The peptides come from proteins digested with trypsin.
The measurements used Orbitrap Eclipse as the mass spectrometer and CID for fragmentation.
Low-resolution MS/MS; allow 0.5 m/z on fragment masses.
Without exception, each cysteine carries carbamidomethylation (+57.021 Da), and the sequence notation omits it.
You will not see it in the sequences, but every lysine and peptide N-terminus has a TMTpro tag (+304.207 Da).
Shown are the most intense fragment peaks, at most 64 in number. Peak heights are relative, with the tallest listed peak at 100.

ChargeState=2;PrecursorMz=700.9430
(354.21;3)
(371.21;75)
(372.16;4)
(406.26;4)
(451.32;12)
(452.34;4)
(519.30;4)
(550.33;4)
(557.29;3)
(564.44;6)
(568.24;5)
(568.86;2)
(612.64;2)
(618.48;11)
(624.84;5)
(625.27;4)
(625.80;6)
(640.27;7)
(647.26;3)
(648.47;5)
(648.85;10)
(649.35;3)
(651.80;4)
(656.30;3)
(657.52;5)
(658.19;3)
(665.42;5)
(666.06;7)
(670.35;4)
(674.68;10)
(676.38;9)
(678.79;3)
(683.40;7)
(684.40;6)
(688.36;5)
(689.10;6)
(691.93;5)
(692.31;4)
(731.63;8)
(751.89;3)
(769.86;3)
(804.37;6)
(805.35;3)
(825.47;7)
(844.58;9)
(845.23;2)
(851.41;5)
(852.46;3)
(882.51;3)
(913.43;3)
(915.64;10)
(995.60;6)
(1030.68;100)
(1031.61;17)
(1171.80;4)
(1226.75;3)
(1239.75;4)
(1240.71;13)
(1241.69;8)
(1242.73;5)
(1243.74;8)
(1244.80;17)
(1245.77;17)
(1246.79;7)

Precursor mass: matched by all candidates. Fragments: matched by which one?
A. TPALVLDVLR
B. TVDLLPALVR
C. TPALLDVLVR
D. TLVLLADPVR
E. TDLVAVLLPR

Option D: TLVLLADPVR. Matched fragment ions of the b and y series: 3 for A, 3 for B, 4 for C, 13 for D and 4 for E.

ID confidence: 0.99
Fragment annotation: 371.21 (y3); 557.29 (y5); 670.35 (y6); 882.51 (y8); 995.60 (y9); 406.26 (b1); 519.30 (b2); 618.48 (b3); 731.63 (b4); 844.58 (b5); 915.64 (b6); 1030.68 (b7); 1226.75 (b9); 354.21 (y3-NH3); 372.16 (y3 isotope); 1031.61 (b7 isotope)